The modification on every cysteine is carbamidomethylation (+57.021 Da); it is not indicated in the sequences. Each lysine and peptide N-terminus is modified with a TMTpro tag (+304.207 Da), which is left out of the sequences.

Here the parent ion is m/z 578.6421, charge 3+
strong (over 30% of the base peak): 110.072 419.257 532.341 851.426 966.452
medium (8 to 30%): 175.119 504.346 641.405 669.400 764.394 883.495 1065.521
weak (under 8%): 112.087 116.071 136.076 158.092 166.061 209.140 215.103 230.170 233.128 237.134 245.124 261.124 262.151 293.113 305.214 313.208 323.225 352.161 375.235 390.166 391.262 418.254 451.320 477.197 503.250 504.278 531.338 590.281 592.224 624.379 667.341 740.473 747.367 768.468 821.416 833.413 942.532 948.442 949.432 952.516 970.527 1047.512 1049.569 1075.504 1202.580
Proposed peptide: NIHVDSPYEISR
How sure: near certain, 99%
Chemical formula: C70[13C]7H121N19[15N]2O24 | Calculated mass: 1732.9069 Da | Precursor error: -1.4 ppm | Share of listed intensity explained: 96% | Cleavages seen: 11 of 11 | From protein: Dolichyl-diphosphooligosaccharide--protein glycosyltransferase subunit 1 (RPN1, A0A9F2Q318) | Location: 371-382 | Residues whose order the peaks leave open: none
Fragment ions: immonium H at 110.072, immonium R-17 at 112.087, immonium Y at 136.076, y1-17 at 158.092, y1 at 175.119, internal-HV-28 at 209.140, internal-VD at 215.103, internal-PY-28 at 233.128, internal-HV at 237.134, y2-17 at 245.124, internal-PY at 261.124, y2 at 262.151, internal-YE at 293.113, intact tag at 305.214, internal-HVD at 352.161, y3 at 375.235, internal-PYE at 390.166, a1 at 391.262, b1 at 419.257, internal-SPYE at 477.197, internal-PYEI at 503.250, y4 at 504.278, a2 at 504.346, b2 at 532.341, internal-PYEIS at 590.281, a3 at 641.405, y5 at 667.341, b3 at 669.400, a4 at 740.473, y6-17 at 747.367, y6 at 764.394, b4 at 768.468, y7-18 at 833.413, y7 at 851.426, b5 at 883.495, a6 at 942.532, y8-18 at 948.442, y8-17 at 949.432, b6-18 at 952.516, y8 at 966.452, b6 at 970.527, y9-18 at 1047.512, b7-18 at 1049.569, y9 at 1065.521, y10 at 1202.580

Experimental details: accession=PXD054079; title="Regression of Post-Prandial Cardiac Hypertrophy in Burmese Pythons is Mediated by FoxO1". The sample analysed here came from Python bivittatus. Conditions of this sample: material: heart ventricle tissue; mixed: pooled feeding timepoints (TMT multiplex). The peptides come from proteins digested with trypsin. The spectra were recorded on Q Exactive HF-X. The software merged each recognised isotope cluster into one peak at charge 1.